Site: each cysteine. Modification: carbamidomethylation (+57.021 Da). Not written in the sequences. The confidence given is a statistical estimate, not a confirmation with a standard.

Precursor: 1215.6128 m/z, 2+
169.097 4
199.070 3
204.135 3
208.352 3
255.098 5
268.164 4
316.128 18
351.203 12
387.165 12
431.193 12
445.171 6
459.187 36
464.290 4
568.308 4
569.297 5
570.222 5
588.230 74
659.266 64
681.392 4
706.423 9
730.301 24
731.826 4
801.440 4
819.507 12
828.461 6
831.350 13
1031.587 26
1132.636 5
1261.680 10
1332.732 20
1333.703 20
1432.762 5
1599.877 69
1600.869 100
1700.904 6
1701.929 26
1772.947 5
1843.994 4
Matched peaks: 169.097 internal-PA; 204.135 y(2); 255.098 b(2)-H2O; 268.164 internal-PAV; 316.128 internal-EW; 351.203 y(3); 387.165 internal-WEA; 431.193 a(3); 445.171 internal-EWE; 459.187 b(3); 464.290 y(4); 568.308 internal-PDIK[GG]; 569.297 internal-PAVAET; 570.222 b(4)-H2O; 588.230 b(4); 659.266 b(5); 681.392 internal-PDIK[GG]L; 706.423 y(5); 730.301 b(6); 819.507 y(6); 828.461 internal-PDIK[GG]LF; 831.350 b(7); 1031.587 y(8); 1132.636 y(9); 1261.680 y(10); 1332.732 y(11); 1599.877 y(14); 1600.869 y(14) 13C; 1700.904 y(15)
Candidate: [Acetyl]-TEWEAATPAVAETPDIK[GG]LFGK
ID confidence: 99%
Modified residues: acetylation on the N-terminus and a diglycine remnant of ubiquitin on K17
Calculated mass: 2429.2115 Da
Precursor error: -0.2 ppm
Precursor neutral mass: 2429.211 Da
Order not shown by the fragments: T1-W3, P8-V10, P14-D15, G20-K21

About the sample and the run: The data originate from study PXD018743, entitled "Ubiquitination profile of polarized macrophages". The sample comes from Mus musculus. Sample details: material: macrophages; treatment: vehicle (PBS); extract: K-ε-GG ubiquitin remnant peptide enrichment. Proteins were subjected to digestion with trypsin. Instrument used: Q Exactive. Fragmentation used: HCD.